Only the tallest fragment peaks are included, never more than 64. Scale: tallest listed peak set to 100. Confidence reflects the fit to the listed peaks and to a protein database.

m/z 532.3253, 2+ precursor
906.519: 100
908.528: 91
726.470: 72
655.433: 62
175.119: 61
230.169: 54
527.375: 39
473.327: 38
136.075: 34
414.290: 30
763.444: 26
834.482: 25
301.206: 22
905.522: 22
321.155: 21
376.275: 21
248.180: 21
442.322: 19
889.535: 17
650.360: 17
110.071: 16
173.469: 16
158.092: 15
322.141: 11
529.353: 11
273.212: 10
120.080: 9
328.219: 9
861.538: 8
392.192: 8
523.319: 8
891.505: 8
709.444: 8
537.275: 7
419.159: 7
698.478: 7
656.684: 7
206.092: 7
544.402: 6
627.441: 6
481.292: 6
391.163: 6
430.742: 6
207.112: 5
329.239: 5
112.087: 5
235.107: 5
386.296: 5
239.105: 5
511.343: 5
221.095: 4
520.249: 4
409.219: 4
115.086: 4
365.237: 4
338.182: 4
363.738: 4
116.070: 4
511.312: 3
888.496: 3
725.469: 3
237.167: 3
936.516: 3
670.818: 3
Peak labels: 175.12 (y1 +R) | 338.18 (y2 +Y) | 409.22 (y3 +A) | 537.28 (y4 +Q) | 650.36 (y5 +L) | 763.44 (y6 +L) | 301.21 (b1 +(tmt)-A) | 414.29 (b2 +L) | 527.38 (b3 +L) | 655.43 (b4 +Q) | 726.47 (b5 +A) | 889.54 (b6 +Y) | 158.09 (y1-NH3) | 321.16 (y2-NH3) | 392.19 (y3-NH3) | 520.25 (y4-NH3) | 709.44 (b5-NH3) | 273.21 (a1) | 386.30 (a2) | 627.44 (a4) | 698.48 (a5) | 861.54 (a6) | 523.32 (parent-H2O++) | 207.11 (internal-AY-CO) | 235.11 (internal-AY) | 112.09 (imm R-NH3) | 136.08 (imm Y) | 230.17 (whole tag)
Top hit: (tmt)-ALLQAYR (99%)
Modified residues: a TMT 6/10/11-plex tag on the N-terminus
Monoisotopic mass: 1062.6389 Da
Share of listed intensity explained: 52%
Bonds covered: 6 of 6
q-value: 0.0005
Protein: Transcription initiation factor IIB (CTHT_0035020, G0S6N6)
Protein positions: 127-133
Taxon: Chaetomium thermophilum
Observed mass: 1062.636 Da
Order not shown by the fragments: none

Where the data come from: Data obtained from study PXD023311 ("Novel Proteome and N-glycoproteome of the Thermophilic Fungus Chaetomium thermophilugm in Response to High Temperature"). Sampled organism(s): Thermochaetoides thermophila. Sample conditions: strain: CGMCC 3.17990; material: mycelium; medium: CCM medium; time: 3 days growth; temperature: 30, 50 and 55 °C mixed in one TMT set; fraction: 18. Enzymatic digestion was performed using trypsin. The mass spectrometer used was Q Exactive Plus, with HCD as the fragmentation method.